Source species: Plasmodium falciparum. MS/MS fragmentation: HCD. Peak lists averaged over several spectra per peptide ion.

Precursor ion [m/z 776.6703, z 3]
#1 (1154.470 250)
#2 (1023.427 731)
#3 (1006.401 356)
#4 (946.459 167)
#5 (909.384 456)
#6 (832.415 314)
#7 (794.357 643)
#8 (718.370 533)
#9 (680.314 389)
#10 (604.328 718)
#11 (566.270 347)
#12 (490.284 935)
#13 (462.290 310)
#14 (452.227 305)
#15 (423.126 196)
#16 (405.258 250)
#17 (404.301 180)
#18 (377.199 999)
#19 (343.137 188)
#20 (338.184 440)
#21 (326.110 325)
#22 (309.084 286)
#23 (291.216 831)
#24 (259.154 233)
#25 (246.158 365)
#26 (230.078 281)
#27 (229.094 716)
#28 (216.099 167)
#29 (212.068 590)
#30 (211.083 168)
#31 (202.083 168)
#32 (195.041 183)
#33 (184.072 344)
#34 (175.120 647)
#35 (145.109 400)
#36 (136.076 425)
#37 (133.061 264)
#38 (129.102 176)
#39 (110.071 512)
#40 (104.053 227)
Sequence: [+144.1021]-TMINNNNNNMNDNNNNYR (prob. 99%)
Calculated mass: 2326.9889 Da; Explained intensity: 71%; Residues whose order the peaks leave open: none
Peak assignments: 377.20 = b2 | 490.28 = b3 | 1023.43 = y8 | 604.33 = b4 | 229.09 = internal NN | 175.12 = y1 | 794.36 = y6 | 718.37 = b5 | 909.38 = y7 | 338.18 = y2 | 136.08 = Imm-Y | 145.11 = intact tag | 680.31 = y5 | 246.16 = b1 | 1006.40 = y8-NH3 | 566.27 = y4 | 832.42 = b6 | 462.29 = a3 | 452.23 = y3 | 230.08 = internal ND | 1154.47 = y9 | 104.05 = Imm-M | 343.14 = internal NNN | 202.08 = internal ND-CO | 946.46 = b7